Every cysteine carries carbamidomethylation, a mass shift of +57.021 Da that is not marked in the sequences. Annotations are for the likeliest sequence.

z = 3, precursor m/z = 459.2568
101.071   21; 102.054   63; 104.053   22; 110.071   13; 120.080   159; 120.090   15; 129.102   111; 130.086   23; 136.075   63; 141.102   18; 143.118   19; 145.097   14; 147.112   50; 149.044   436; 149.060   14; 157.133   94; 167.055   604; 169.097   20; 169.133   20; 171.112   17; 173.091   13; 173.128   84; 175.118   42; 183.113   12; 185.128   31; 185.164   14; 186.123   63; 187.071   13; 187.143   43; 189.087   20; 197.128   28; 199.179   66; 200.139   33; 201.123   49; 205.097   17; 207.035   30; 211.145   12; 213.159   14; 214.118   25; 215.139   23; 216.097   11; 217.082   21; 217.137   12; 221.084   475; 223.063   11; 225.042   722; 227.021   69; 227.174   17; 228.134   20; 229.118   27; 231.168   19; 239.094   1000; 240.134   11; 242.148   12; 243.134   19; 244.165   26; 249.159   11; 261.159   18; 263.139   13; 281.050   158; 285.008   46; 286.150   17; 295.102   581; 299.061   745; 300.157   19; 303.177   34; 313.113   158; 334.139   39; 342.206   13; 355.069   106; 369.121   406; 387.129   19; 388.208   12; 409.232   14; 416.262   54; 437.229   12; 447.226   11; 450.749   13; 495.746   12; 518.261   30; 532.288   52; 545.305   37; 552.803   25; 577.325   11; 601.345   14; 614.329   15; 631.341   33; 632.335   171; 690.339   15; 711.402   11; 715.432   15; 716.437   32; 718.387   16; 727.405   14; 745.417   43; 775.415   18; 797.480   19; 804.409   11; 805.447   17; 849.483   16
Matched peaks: 175.118 -> y1 | 303.177 -> y2 | 416.262 -> y3 | 545.305 -> y4 | 632.335 -> y5 | 745.417 -> y6 | 185.128 -> b2 | 518.261 -> b5 | 631.341 -> b6 | 286.150 -> y2-NH3 | 614.329 -> y5-H2O | 727.405 -> y6-H2O | 157.133 -> a2 | 101.071 -> immonium Q | 102.054 -> immonium E | 120.080 -> immonium F
Putative IDs: {"ALFGELLSEIQR": "90%"}
Calculated monoisotopic mass: 1374.7507 Da
Intensity explained: 11%
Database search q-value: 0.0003
Neutral mass: 1374.749 Da
Residues whose order the peaks leave open: A1-L2, F3-E5

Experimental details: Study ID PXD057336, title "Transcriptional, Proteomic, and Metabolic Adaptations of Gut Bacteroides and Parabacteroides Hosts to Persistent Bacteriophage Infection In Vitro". Proteins were cut into peptides with trypsin. Spectra were acquired by HCD fragmentation; the instrument was Orbitrap Exploris 480.